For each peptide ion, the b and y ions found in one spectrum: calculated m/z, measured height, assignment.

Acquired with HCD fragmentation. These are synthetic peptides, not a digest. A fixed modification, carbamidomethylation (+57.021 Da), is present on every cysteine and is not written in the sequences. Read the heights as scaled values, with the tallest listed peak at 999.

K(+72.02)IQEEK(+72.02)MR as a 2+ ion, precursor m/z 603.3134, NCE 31
175.119; 255 "y1"
306.159; 80 "y2"
314.207; 287 "b2"
318.163; 14 "y4^2"
382.684; 1 "y5^2"
442.266; 78 "b3"
446.713; 19 "y6^2"
503.255; 6 "y7^2"
506.276; 100 "y3"
516.258; 8 "b7^2"
571.309; 49 "b4"
635.318; 126 "y4"
764.361; 287 "y5"
892.419; 999 "y6"
900.467; 4 "b6"
1005.503; 194 "y7"

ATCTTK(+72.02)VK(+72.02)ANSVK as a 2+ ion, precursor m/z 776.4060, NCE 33
147.113; 168 "y1"
173.092; 213 "b2"
246.181; 96 "y2"
333.213; 149 "y3"
447.256; 313 "y4"
509.301; 29 "y8^2"
518.293; 602 "y5"
559.824; 52 "y9^2"
718.409; 999 "y6"
735.334; 74 "b6"
817.478; 977 "y7"
1017.594; 662 "y8"
1118.642; 770 "y9"
1219.689; 503 "y10"

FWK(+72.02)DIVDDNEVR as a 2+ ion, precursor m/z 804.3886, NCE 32
175.119; 999 "y1"
274.187; 150 "y2"
334.155; 182 "b2"
403.230; 39 "y3"
431.229; 22 "b6^2"
480.243; 66 "y8^2"
517.273; 166 "y4"
534.271; 411 "b3"
546.256; 36 "b8^2"
632.300; 551 "y5"
649.298; 320 "b4"
747.327; 429 "y6"
762.382; 72 "b5"
846.395; 823 "y7"
861.451; 20 "b6"
959.479; 516 "y8"
1074.506; 746 "y9"
1091.504; 111 "b8"
1274.622; 687 "y10"

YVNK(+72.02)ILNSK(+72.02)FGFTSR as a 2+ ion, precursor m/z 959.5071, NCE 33
175.119; 360 "y1"
263.139; 121 "b2"
377.182; 172 "b3"
567.289; 156 "y5"
577.298; 112 "b4"
714.357; 188 "y6"
914.473; 134 "y7"
1001.505; 131 "y8"
1115.548; 500 "y9"
1228.632; 999 "y10"
1341.716; 288 "y11"

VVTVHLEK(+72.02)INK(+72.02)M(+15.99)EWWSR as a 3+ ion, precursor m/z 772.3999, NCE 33
175.119; 999 "y1"
199.144; 470 "b2"
262.151; 745 "y2"
448.230; 825 "y3"
536.319; 496 "b5"
555.755; 353 "y7^2"
634.310; 749 "y4"
649.403; 323 "b6"
703.406; 890 "b11^2"
763.352; 991 "y5"
778.446; 612 "b7"
910.388; 684 "y6"
978.562; 853 "b8"
1091.646; 510 "b9"
1110.504; 299 "y7"
1205.689; 286 "b10"
1224.547; 483 "y8"

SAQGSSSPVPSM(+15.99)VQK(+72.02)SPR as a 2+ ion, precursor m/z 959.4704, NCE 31
159.076; 53 "b2"
175.119; 78 "y1"
272.172; 158 "y2"
287.135; 57 "b3"
344.156; 79 "b4"
359.204; 143 "y3"
431.188; 100 "b5"
518.221; 51 "b6"
559.287; 163 "y9^2"
559.320; 70 "y4"
605.253; 74 "b7"
657.348; 19 "y11^2"
687.378; 64 "y5"
700.864; 10 "y12^2"
702.305; 20 "b8"
744.380; 10 "y13^2"
786.447; 20 "y6"
801.374; 36 "b9"
872.415; 7 "b17^2"
898.427; 8 "b10"
933.482; 17 "y7"
985.458; 26 "b11"
1117.567; 999 "y9"
1216.635; 28 "y10"
1313.688; 490 "y11"
1400.720; 86 "y12"
1487.752; 48 "y13"
1631.806; 28 "y15"